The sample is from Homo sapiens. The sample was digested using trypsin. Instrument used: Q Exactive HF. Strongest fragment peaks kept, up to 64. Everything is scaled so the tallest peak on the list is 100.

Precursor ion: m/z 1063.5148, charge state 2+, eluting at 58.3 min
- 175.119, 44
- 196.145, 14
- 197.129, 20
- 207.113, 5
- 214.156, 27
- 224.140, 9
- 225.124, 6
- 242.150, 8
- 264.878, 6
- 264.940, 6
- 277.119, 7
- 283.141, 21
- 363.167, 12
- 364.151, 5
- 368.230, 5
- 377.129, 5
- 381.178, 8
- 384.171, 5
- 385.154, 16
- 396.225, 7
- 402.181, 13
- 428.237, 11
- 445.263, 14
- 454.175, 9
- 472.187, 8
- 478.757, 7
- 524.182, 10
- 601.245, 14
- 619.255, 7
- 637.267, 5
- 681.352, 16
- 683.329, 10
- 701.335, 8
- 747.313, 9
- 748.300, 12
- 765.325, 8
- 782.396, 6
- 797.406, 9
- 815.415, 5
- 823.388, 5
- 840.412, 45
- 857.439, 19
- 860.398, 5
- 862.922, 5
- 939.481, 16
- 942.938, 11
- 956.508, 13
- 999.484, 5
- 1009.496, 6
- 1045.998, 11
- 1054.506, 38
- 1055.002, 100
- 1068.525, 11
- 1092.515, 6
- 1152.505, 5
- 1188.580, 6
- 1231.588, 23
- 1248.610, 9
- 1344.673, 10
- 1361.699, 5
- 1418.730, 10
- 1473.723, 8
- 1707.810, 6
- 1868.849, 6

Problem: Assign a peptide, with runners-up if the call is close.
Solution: QLC(cam)SFEIYEVPWENRR
Assignment confidence: 0.99

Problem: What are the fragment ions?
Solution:
- 175.12: y1
- 197.13: internal-VP
- 214.16: a2
- 224.14: b2-H2O
- 225.12: b2-NH3
- 242.15: b2
- 277.12: internal-FE
- 364.15: internal-SFE
- 384.17: b3-H2O
- 385.15: b3-NH3
- 402.18: b3
- 428.24: y3-NH3
- 445.26: y3
- 472.19: b4-NH3
- 524.18: internal-C(cam)SFE
- 619.26: b5-NH3
- 681.35: y10^2
- 683.33: internal-PWENR
- 747.31: b6-H2O
- 748.30: b6-NH3
- 765.33: b6
- 840.41: y6-NH3
- 857.44: y6
- 860.40: b7-H2O
- 862.92: y13^2
- 939.48: y7-NH3
- 942.94: y14^2
- 956.51: y7
- 999.48: y15^2
- 1054.51: prec-H2O^2
- 1055.00: prec-NH3^2
- 1068.53: y8-NH3
- 1152.51: b9-H2O
- 1231.59: y9-NH3
- 1248.61: y9
- 1344.67: y10-NH3
- 1361.70: y10
- 1473.72: y11-NH3
- 1707.81: y13-NH3

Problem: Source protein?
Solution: Cystatin-SN (CST1, P01037), residues 116 to 131.